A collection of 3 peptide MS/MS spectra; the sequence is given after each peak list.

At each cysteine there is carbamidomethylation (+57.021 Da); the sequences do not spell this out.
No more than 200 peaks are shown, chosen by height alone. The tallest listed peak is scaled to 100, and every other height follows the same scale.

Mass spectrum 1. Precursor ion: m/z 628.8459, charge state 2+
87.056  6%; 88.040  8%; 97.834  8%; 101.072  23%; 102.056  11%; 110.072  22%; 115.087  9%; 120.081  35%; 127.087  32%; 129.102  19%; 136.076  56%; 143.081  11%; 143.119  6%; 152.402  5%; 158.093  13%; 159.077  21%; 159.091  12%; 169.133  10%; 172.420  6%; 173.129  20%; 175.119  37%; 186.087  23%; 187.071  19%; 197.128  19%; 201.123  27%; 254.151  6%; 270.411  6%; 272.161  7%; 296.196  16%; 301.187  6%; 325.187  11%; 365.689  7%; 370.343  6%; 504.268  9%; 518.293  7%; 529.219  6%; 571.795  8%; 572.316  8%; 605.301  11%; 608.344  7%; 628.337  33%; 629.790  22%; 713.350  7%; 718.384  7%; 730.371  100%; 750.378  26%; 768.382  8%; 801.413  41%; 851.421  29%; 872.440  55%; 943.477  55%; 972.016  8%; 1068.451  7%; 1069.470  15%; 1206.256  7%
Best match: ISLAAAPESLER
Match probability: 99%
Formula: C54H93N15O19 | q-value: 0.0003
Interpreted peaks: y1 = 175.119; y4 = 504.268; y6 = 730.371; y6++ = 365.689; y7 = 801.413; y8 = 872.440; y9 = 943.477; b2 = 201.123; y1-NH3 = 158.093; y6-NH3 = 713.350; b3-H2O = 296.196; a2 = 173.129; int(AA-CO) = 115.087; int(AA) = 143.081; int(SLA-H2O) = 254.151; int(SLA) = 272.161; imm(E) = 102.056

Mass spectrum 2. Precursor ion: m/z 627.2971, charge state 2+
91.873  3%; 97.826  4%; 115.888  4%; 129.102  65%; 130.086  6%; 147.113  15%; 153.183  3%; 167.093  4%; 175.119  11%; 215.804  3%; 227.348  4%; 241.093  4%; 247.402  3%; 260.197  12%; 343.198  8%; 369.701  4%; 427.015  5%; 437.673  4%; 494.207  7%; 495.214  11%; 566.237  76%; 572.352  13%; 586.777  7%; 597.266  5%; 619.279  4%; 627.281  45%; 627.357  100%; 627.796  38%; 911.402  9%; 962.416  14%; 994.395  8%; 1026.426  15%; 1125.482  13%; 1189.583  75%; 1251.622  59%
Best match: KVDSQCM[+15.9949]EIK
Match probability: 99%
Formula: C50H88N14O19S2 | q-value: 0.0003
Interpreted peaks: y1 = 147.113; y2 = 260.197; y7 = 911.402; y8 = 1026.426; y9 = 1125.482; b3 = 343.198; b8 = 994.395; y1-H2O = 129.102; y1-NH3 = 130.086

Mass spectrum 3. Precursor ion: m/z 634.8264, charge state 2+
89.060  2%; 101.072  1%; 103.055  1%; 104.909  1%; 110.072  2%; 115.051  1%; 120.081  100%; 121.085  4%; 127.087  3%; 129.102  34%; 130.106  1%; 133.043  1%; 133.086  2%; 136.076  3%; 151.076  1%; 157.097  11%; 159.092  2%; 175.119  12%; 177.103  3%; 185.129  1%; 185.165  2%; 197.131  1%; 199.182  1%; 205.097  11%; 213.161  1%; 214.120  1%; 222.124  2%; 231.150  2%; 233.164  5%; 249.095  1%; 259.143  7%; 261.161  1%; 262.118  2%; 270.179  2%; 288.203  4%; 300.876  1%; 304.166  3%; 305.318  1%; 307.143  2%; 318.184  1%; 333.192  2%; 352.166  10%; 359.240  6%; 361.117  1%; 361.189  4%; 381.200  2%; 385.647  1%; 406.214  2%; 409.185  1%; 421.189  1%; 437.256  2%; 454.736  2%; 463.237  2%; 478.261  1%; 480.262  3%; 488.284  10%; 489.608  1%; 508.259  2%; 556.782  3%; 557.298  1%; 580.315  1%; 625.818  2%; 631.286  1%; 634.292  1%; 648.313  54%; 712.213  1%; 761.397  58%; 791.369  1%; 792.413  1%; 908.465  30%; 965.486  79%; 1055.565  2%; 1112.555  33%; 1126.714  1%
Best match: GVFGFLCEALR
Match probability: 99%
Formula: C58H89N15O15S | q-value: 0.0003
Interpreted peaks: y1 = 175.119; y2 = 288.203; y3 = 359.240; y4 = 488.284; y5 = 648.313; y6 = 761.397; y6++ = 381.200; y7 = 908.465; y7++ = 454.736; y8 = 965.486; y9 = 1112.555; y9++ = 556.782; b2 = 157.097; b3 = 304.166; b4 = 361.189; b5 = 508.259; y5-NH3 = 631.286; a2 = 129.102; a4 = 333.192; a5 = 480.262; precursor-H2O++ = 625.818; int(FG-CO) = 177.103; int(AL) = 185.129; int(FG) = 205.097; int(FL-CO) = 233.164; int(FL) = 261.161; int(GFL) = 318.184; int(FGF) = 352.166; int(CEA) = 361.117; int(FLC) = 421.189; imm(F) = 120.081; imm(C(cam)) = 133.043; imm(F) iso1 = 121.085; a2 iso1 = 130.106

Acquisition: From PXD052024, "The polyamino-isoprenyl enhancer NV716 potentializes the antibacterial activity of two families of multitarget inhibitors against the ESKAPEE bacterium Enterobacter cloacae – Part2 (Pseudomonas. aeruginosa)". The origin of the sample is Pseudomonas aeruginosa BWHPSA046. Conditions of this sample: strain: PAO1; material: total cell lysate; extract: streptavidin enrichment of desthiobiotin-clicked proteins. The sample was digested using trypsin. Run on Q Exactive Plus. Charge deconvolution was applied to those fragments whose charge was readable.